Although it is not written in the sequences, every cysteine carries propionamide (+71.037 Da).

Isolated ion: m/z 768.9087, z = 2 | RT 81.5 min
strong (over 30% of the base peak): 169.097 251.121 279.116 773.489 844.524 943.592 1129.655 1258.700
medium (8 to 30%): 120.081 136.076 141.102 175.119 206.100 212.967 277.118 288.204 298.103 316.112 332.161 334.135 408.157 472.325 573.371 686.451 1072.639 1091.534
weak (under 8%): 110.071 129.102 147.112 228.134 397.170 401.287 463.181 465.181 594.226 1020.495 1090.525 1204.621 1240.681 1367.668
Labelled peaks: 844.524 is y8, 251.121 is a2, 1129.655 is y11, 773.489 is y7, 943.592 is y9, 1258.700 is y12, 279.116 is b2, 120.081 is immonium F, 573.371 is y5, 175.119 is y1, 277.118 is int(FE), 1072.639 is y10, 686.451 is y6, 408.157 is b3, 316.112 is int(EGE), 472.325 is y4, 298.103 is int(EGE-18), 288.204 is y2, 465.181 is b4, 463.181 is int(FEGE), 594.226 is b5, 401.287 is y3, 1240.681 is y12-18
Shortlist:
#1 MFEGEVASLTAILR: 99%
Formula: C68H113N17O21S; Calculated monoisotopic mass: 1535.8018 Da; Precursor mass error: +0.7 ppm; Explained intensity: 76%; Cleavages seen: 12 of 13; Protein match: protein-ribulosamine 3-kinase (FN3KRP, Q0P592); Organism: Bos taurus; Observed mass: 1535.803 Da; Order taken from the database: M1-F2

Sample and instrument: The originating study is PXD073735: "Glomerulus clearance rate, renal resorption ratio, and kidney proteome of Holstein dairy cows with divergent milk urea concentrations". The sample analysed here came from Bos taurus. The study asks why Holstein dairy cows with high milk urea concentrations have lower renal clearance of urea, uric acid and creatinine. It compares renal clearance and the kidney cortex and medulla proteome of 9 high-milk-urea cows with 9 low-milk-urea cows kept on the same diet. Conditions of this sample: strain: German Holstein; material: kidney cortex and medulla; medium: total mixed ration, 15% crude protein. Proteins were subjected to digestion with trypsin. Run on Q Exactive HF.